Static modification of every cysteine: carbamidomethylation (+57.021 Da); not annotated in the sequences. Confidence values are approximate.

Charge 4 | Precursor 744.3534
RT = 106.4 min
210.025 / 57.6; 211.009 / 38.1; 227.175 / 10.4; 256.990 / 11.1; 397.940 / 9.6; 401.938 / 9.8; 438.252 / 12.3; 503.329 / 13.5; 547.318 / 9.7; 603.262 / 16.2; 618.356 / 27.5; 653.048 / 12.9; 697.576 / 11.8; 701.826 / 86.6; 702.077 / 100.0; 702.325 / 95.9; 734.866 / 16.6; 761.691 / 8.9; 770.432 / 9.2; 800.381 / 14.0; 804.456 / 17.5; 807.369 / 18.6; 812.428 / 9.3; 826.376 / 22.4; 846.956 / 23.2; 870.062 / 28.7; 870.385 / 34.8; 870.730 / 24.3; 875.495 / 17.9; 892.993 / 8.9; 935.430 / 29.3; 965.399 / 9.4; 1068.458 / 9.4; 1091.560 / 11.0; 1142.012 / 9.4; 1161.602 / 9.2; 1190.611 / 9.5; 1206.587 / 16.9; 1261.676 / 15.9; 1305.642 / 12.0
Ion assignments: 503.329 [y4]; 618.356 [y5 +D]; 804.456 [y7 +SV]; 875.495 [y8 +A]; 438.252 [y8++]; 1091.560 [y10 +SE]; 1206.587 [y11 +D]; 1305.642 [y12 +V]; 734.866 [y13++ +Y]; 800.381 [y14++ +M]; 1142.012 [y20++]; 761.691 [y20+++]; 807.369 [y21+++ +H]; 826.376 [y22+++ +G]; 870.062 [y23+++ +M]; 935.430 [y25+++ +PV]; 701.826 [y25++++]; 702.077 [y25++++ M+1]; 702.325 [y25++++ M+2]
Likeliest peptide: GIPVMGHSEGICHMYVDSEASVDKVTR
ID confidence: firm, 99%
Other contenders: n/a
PTMs: only the fixed ones
Molecular formula: C125H200N36O42S3
Theoretical neutral mass: 2973.3783 Da
Explained intensity: 61%
Precursor neutral mass: 2973.384 Da
Order taken from the database: G1-I2, P3-V4, S8-H13, S18-E19, S21-V22, K24-R27

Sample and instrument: Organisms in this study: Homo sapiens and Mus musculus. Digest: trypsin. The instrument used was Q Exactive.